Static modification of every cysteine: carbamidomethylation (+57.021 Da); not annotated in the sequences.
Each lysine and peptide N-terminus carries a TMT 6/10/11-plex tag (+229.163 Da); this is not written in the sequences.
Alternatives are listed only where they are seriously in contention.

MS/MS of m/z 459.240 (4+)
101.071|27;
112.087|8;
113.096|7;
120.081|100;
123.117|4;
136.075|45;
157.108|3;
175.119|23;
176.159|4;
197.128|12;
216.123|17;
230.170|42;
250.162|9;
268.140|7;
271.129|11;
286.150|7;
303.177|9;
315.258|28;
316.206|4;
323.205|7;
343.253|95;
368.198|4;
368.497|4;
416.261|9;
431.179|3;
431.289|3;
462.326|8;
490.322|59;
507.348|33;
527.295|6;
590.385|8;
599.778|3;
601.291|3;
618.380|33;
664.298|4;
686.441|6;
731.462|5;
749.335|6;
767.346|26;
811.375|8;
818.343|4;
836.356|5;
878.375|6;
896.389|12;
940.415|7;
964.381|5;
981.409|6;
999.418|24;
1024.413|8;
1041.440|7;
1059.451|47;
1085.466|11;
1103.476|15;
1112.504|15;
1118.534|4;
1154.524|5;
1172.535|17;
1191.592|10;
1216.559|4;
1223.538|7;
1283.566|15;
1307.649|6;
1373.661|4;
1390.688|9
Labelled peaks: 175.12 = y1 | 303.18 = y2 | 416.26 = y3 | 940.42 = y8 | 1103.48 = y9 | 1216.56 = y10 | 343.25 = b1 | 490.32 = b2 | 618.38 = b3 | 731.46 = b4 | 1118.53 = b7 | 157.11 = y1-H2O | 286.15 = y2-NH3 | 527.30 = y4-NH3 | 1085.47 = y9-H2O | 599.78 = y10-H2O 2+ | 664.30 = y11-NH3 2+ | 315.26 = a1 | 462.33 = a2 | 590.39 = a3 | 101.07 = immonium Q | 112.09 = immonium R-NH3 | 120.08 = immonium F | 136.08 = immonium Y | 230.17 = intact tag
Candidate: IFQIYEGTAQIQR, carrying a calcium ion in place of two protons (+37.947 Da) at an undetermined site
Confidence: 90%
From protein: Medium-chain specific acyl-CoA dehydrogenase, mitochondrial (NEMVEDRAFT_v1g125111, A7SNP7)
Protein's organism: Nematostella vectensis
Measured neutral mass: 1832.931 Da

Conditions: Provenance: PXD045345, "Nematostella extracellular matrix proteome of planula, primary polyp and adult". Sample species: Nematostella vectensis. The sample: material: decellularized mesoglea (extracellular matrix). Digestion protease: trypsin. Recorded on Q Exactive.